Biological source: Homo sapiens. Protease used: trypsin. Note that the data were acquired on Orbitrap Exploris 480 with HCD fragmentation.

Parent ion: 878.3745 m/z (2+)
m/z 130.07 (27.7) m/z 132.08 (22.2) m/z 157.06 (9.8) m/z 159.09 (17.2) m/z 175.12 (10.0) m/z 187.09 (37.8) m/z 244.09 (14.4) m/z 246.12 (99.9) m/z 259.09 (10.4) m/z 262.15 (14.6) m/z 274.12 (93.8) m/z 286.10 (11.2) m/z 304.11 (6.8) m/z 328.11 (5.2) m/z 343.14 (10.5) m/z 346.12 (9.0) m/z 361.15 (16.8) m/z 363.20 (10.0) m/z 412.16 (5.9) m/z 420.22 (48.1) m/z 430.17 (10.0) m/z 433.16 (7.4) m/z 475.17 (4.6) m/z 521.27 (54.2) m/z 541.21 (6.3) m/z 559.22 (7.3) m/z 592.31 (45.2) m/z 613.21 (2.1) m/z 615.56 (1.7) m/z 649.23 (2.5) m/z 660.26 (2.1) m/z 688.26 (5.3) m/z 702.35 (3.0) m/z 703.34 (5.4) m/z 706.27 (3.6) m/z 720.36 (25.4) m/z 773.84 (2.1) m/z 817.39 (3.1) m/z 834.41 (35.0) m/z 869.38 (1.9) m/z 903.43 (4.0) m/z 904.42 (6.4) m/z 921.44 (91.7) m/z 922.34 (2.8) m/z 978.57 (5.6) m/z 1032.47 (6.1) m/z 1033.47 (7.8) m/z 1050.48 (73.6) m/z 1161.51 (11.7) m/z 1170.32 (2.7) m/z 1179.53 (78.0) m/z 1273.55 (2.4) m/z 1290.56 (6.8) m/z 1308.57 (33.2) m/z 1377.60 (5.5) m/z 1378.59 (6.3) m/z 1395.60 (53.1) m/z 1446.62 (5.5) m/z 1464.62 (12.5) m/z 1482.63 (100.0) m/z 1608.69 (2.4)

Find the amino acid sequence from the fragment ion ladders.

The precursor m/z of 878.3745 at charge 2+ translates to a neutral mass of 1754.734 Da.

Starting from water plus a proton (19.018), the y series reads from the C-terminus:
y1 175.12: +156.10 = R
y2 262.15: +87.03 = S
y3 363.20: +101.05 = T
y4 420.22: +57.02 = G
y5 521.27: +101.05 = T
y6 592.31: +71.04 = A
y7 720.36: +128.05 = Q
y8 834.41: +114.05 = N
y9 921.44: +87.03 = S
y10 1050.48: +129.04 = E
y11 1179.53: +129.05 = E
y12 1308.57: +129.04 = E
y13 1395.60: +87.03 = S
y14 1482.63: +87.03 = S
The last y ion falls 273.11 short of MH+, which corresponds to a gap that could be S + W

Series: b; read from: N-terminus; start: a proton (1.007):
b2 274.12: +273.11 = a gap that could be S + W
b3 361.15: +87.03 = S
b 706.27: +345.12 = unidentified residues
b 922.34: +216.07 = a gap that could be D + T, or E + S

These steps get as far as {273.11}SSEEESNQATGTSR, leaving the gaps open.

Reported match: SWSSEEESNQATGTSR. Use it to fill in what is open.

273.11 = SW (calculated 273.111)
Its calculated mass is 1754.734 Da, and the precursor gives 1754.734.

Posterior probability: 0.99
Assigned peaks: immonium W (159.09), y1 (175.12), a2 (246.12), internal EE (259.09), y2 (262.15), b2 (274.12), internal SSE-H2O (286.10), internal SSE (304.11), internal SEE-H2O (328.11), b3-H2O (343.14), internal SEE (346.12), b3 (361.15), y3 (363.20), y4 (420.22), b4-H2O (430.17), internal SSEE (433.16), internal SEEE (475.17), y5 (521.27), b5-H2O (559.22), y6 (592.31), b6-H2O (688.26), y7-H2O (702.35), y7-NH3 (703.34), b6 (706.27), y7 (720.36), y8-NH3 (817.39), y8 (834.41), y9-H2O (903.43), y9-NH3 (904.42), y9 (921.44), b8 (922.34), y10-H2O (1032.47), y10-NH3 (1033.47), y10 (1050.48), y11-H2O (1161.51), y11 (1179.53), y12-H2O (1290.56), y12 (1308.57), y13-H2O (1377.60), y13-NH3 (1378.59), y13 (1395.60), y14-H2O (1464.62), y14 (1482.63)